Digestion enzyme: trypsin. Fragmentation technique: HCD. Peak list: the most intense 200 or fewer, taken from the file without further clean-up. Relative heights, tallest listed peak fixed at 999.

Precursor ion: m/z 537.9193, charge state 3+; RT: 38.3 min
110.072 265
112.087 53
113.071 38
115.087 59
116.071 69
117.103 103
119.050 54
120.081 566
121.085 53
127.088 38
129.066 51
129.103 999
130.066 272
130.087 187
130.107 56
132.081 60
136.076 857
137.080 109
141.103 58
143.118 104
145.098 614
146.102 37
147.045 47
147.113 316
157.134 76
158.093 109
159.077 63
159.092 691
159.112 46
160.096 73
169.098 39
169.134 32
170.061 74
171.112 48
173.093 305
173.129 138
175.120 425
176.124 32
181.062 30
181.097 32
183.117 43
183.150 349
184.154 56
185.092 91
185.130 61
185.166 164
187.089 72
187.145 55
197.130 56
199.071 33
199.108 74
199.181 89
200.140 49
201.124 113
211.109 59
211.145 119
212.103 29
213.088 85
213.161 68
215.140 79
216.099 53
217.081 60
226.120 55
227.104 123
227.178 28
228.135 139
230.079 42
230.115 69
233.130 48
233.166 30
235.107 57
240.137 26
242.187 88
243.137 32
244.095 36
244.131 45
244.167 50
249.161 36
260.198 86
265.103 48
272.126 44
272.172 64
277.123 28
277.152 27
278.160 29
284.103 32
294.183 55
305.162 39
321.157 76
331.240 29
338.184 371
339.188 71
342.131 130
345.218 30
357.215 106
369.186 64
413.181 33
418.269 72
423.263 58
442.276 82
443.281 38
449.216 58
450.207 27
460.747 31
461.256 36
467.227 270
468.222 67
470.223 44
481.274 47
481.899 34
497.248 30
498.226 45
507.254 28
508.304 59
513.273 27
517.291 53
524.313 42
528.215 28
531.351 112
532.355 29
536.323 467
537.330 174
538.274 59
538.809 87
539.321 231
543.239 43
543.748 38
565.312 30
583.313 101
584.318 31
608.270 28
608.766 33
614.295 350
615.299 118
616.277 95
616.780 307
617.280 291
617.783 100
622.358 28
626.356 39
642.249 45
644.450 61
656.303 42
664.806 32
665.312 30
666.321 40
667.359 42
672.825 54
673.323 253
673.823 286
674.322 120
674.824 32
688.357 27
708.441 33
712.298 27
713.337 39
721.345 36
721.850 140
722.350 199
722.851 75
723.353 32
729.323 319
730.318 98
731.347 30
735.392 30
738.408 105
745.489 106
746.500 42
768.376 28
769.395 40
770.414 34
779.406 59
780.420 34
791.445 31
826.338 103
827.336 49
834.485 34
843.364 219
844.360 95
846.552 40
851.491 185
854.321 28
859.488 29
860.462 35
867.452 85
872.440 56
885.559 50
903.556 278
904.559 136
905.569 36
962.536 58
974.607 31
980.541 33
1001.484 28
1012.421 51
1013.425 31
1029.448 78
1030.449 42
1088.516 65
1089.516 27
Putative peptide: LKDPEWNDFEYR
Conf.: confident
PTMs: none | Monoisotopic mass: 1610.7365 Da | Share of listed intensity explained: 29% | Measured neutral mass: 1610.736 Da
Fragment matches:
136.076	Y immonium
159.092	W immonium
120.081	F immonium
175.120	y1
338.184	y2
614.295	y4
729.323	y5
467.227	y3
843.364	y6
342.131	int(DPE)
615.299	y4 13C
158.093	y1-NH3
137.080	Y immonium 13C
357.215	b3
826.338	y6-NH3
583.313	b5
242.187	b2
1029.448	y7
321.157	y2-NH3
160.096	W immonium 13C
339.188	y2 13C
449.216	y3-H2O
112.087	R-NH3 immonium
121.085	F immonium 13C
1012.421	y7-NH3
827.336	y6-NH3 13C
470.223	int(KDPE)
1030.449	y7 13C
769.395	b6
413.181	y6-H2O++
176.124	y1 13C
1013.425	y7-NH3 13C
584.318	b5 13C
528.215	int(DPEW)
712.298	y5-NH3
Probably mixed in: TAGTTILSAIK/2 at m/z 538.32, with y1 147.113, b2 173.093, b3 230.115, y2 260.198, y4 418.269, y5 531.351, y7 745.489, y9 903.556